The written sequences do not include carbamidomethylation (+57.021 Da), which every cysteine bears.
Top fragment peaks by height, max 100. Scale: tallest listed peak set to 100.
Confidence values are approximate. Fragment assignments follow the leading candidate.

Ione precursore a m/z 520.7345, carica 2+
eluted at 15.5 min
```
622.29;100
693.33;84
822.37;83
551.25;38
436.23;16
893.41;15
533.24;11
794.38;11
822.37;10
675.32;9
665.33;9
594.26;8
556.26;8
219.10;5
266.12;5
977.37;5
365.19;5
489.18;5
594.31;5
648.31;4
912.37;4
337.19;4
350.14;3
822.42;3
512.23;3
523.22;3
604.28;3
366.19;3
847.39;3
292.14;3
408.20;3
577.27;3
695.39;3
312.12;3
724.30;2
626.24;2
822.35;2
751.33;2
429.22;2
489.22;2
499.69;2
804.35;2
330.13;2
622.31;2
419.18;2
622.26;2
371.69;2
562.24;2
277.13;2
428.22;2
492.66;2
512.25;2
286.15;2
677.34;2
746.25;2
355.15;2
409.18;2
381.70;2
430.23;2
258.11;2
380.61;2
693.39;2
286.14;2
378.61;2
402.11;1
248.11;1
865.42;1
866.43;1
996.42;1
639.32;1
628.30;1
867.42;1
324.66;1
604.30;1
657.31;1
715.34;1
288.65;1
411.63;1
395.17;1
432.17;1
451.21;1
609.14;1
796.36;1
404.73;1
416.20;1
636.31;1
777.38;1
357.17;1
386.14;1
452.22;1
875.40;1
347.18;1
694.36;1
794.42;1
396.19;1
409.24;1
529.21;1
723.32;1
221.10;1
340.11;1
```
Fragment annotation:
mz,ion
219.10,y2 +AE
419.18,y4 +AE
266.12,b3 +HGA
365.19,b4 +V
436.23,b5 +A
551.25,b6 +D
622.29,b7 +A
693.33,b8 +A
822.37,b9 +E
893.41,b10 +A
330.13,y3-18
248.11,b3-18
347.18,b4-18
533.24,b6-18
604.28,b7-18
675.32,b8-18
875.40,b10-18
794.38,a9
865.42,a10
258.11,int ADA
357.17,int AVAD
Best candidate: HGAVADAAEAE
Confidence in the match: almost certain
PTMs: none
Calculated monoisotopic mass: 1039.4571 Da
Backbone bonds with an ion: 8 of 10
Protein: ASC-1 homology domain protein (CCNA_00804, A0A0H3C5L6)
Organism: Caulobacter vibrioides

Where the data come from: organism=Caulobacter vibrioides NA1000. The sample: strain: NA1000; medium: PYE. Proteolysis: trypsin. The measurements were made on timsTOF Pro.